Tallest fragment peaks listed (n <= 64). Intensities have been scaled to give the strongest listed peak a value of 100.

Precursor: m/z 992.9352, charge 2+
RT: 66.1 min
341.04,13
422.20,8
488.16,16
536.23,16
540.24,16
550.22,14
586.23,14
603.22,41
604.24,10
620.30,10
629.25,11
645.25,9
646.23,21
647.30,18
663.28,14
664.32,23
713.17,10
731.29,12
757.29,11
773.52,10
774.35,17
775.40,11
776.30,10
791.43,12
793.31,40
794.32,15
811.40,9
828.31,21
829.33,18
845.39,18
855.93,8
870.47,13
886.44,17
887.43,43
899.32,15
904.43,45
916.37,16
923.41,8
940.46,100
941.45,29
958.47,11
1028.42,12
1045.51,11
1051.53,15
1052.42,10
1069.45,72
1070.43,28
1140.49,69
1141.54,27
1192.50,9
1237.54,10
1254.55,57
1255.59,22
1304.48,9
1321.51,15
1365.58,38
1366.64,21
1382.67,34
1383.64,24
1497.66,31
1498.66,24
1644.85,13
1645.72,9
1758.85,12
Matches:
- PENFDQNAEFEQNFQK [high, 99%]
Formula: C87H121N23O31; Intensity explained: 73%; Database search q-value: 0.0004; Protein: L-ribulose-5-phosphate 3-epimerase (sgaU, Q600L5); Protein positions: 272-287; Species: Mesomycoplasma hyopneumoniae; Observed mass: 1983.856 Da
Fragment annotation:
| m/z | ion |
|---|---|
| 940.46 | y_7 |
| 1069.45 | y_8 |
| 1140.49 | y_9 |
| 1254.55 | y_10 |
| 603.22 | b_5 |
| 793.31 | y_6 |
| 1365.58 | y_11-NH3 |
| 1382.67 | y_11 |
| 1497.66 | y_12 |
| 941.45 | y_7 13C |
| 1070.43 | y_8 13C |
| 1141.54 | y_9 13C |
| 1498.66 | y_12 13C |
| 1383.64 | y_11 13C |
| 664.32 | y_5 |
| 1255.59 | y_10 13C |
| 828.31 | b_7-NH3 |
| 1366.64 | y_11-NH3 13C |
| 646.23 | y_5-H2O |
| 845.39 | b_7 |
| 488.16 | b_4 |
| 536.23 | y_4 |
| 916.37 | b_8 |
| 1321.51 | b_11 |
| 899.32 | b_8-NH3 |
| 794.32 | y_6 13C |
| 586.23 | b_5-NH3 |
| 1644.85 | y_13 |
| 341.04 | b_3 |
| 1028.42 | b_9-NH3 |
| 731.29 | b_6 |
| 1758.85 | y_14 |
| 1045.51 | b_9 |
| 1237.54 | y_10-NH3 |
| 604.24 | b_5 13C |
| 1192.50 | b_10 |
| 1645.72 | y_13 13C |
| 1304.48 | b_11-NH3 |
| 923.41 | y_7-NH3 |
| 422.20 | y_3 |

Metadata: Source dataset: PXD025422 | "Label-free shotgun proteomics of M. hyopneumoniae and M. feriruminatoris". The study's record names Mesomycoplasma hyopneumoniae 232 and Mycoplasma feriruminatoris. Sample details: strain: 232; material: cells; medium: Hayflick medium without glucose with 0.5% sodium pyruvate; time: 48 h growth. Protein cleavage by trypsin. The measurements used LTQ Orbitrap Velos as the mass spectrometer and CID for fragmentation. Low-resolution MS/MS; allow 0.5 m/z on fragment masses.